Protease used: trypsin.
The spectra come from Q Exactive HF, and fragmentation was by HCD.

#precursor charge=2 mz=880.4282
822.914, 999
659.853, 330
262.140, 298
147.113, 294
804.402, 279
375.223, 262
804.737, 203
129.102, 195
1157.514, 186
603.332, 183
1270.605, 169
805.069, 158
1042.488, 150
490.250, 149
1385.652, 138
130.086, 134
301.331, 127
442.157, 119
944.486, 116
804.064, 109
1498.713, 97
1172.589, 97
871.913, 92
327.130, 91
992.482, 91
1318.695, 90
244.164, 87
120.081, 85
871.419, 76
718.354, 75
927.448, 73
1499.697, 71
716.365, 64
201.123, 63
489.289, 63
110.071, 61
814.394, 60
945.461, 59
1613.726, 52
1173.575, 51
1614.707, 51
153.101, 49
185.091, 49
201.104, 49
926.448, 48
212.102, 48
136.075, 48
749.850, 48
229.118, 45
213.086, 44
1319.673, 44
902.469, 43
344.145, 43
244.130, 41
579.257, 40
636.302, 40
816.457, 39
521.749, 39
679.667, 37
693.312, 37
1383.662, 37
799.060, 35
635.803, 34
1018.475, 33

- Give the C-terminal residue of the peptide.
  Lysine, i.e. K.

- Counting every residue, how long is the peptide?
  Residues: 15.

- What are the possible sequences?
  1. DPNDPYRALDIDLDK | 99%

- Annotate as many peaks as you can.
  129.10 = y1-18; 130.09 = y1-17; 136.08 = immonium Y; 147.11 = y1; 185.09 = a2; 201.12 = LD-28 internal; 212.10 = PN internal; 213.09 = b2; 229.12 = LD internal; 244.13 = y2-18; 262.14 = y2; 327.13 = b3; 344.15 = DID internal; 375.22 = y3; 442.16 = b4; 490.25 = y4; 521.75 = b9(2+); 579.26 = b10(2+); 603.33 = y5; 635.80 = b11(2+); 636.30 = b11(2+) 13C; 659.85 = y11(2+); 693.31 = b12(2+); 718.35 = y6; 749.85 = b13(2+); 814.39 = y14-17(2+); 822.91 = y14(2+); 871.42 = prec-18(2+); 871.91 = prec-17(2+); 902.47 = y8; 1042.49 = b9; 1157.51 = b10; 1270.61 = b11; 1318.70 = y11; 1385.65 = b12; 1498.71 = b13; 1613.73 = b14

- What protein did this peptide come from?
  AP-3 complex subunit delta-1 (Ap3d1, O54774), residues 790 to 804.

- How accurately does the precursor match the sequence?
  m/z calculated: 880.4285. Resulting error: -0.3 ppm.

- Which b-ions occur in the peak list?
  b2, b3, b4, b9, b10, b11, b12, b13 and b14.